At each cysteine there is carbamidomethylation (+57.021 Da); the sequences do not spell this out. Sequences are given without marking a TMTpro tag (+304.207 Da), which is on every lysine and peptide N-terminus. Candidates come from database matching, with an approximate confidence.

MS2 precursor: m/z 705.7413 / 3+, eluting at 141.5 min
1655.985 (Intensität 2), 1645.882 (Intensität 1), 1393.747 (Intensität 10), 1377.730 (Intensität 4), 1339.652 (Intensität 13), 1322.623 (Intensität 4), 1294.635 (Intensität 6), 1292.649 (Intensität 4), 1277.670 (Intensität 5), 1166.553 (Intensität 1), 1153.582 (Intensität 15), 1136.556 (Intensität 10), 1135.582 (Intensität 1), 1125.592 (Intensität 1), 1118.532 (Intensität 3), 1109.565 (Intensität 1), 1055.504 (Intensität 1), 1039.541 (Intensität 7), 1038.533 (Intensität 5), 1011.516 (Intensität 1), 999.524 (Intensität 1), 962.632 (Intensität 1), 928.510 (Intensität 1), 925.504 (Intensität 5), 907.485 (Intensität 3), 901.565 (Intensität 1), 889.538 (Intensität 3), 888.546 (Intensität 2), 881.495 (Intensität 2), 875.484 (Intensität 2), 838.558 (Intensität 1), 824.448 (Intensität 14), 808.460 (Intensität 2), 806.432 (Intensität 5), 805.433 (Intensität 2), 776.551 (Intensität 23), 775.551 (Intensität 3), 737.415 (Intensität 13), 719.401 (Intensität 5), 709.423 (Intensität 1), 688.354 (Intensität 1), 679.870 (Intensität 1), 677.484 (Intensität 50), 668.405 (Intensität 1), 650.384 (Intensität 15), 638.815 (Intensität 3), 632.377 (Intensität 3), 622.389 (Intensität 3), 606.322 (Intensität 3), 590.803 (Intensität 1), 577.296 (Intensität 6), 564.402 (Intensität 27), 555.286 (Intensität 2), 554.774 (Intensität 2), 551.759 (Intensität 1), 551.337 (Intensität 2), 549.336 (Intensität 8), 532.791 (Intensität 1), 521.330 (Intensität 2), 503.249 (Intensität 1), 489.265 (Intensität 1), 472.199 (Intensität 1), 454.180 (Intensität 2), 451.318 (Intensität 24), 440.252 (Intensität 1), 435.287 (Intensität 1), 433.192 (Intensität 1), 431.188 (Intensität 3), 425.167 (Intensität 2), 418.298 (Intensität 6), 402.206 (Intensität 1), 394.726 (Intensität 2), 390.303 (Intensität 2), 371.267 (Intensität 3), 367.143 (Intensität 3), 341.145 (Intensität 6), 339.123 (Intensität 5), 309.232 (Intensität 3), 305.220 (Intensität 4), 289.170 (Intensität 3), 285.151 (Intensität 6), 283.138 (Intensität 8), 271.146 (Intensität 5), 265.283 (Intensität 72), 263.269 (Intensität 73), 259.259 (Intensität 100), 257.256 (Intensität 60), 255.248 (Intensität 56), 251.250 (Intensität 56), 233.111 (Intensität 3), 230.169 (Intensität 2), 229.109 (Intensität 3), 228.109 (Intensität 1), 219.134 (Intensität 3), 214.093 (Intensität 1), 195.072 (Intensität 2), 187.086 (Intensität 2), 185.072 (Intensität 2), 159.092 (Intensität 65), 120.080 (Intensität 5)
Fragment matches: imm(W) = 159.092 | a1 = 390.303 | b1 = 418.298 | y1 = 451.318 | b2 = 549.336 | y2 = 564.402 | a3 = 622.389 | b3-H2O = 632.377 | b3 = 650.384 | y3 = 677.484 | a4 = 709.423 | b4-H2O = 719.401 | b4 = 737.415 | y4 = 776.551 | b5-H2O = 806.432 | b5 = 824.448 | b6-H2O = 907.485 | b6 = 925.504 | y5 = 962.632 | b7 = 1039.541 | a8 = 1125.592 | b8-H2O = 1135.582 | b8-NH3 = 1136.556 | b8 = 1153.582 | b9-NH3 = 1322.623 | b9 = 1339.652
First choice: LMTSSTNNWVLIK
Estimated confidence: almost certain, 99%
Alternative assignments: none found
Explained intensity: 35%
Cleavages seen: 12 of 12
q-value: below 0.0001
Precursor neutral mass: 2114.202 Da
Order not shown by the fragments: none

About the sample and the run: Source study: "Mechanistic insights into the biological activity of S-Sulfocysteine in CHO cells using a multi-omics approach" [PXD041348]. This one is from Cricetulus griseus. Experimental condition: run type: fraction series; strain: CHO-K1 GS; material: cells; extract: tryptic peptides, high pH reversed-phase fraction; fraction: fraction 4. The peptides come from proteins digested with trypsin. What were the spectra measured on? timsTOF Pro.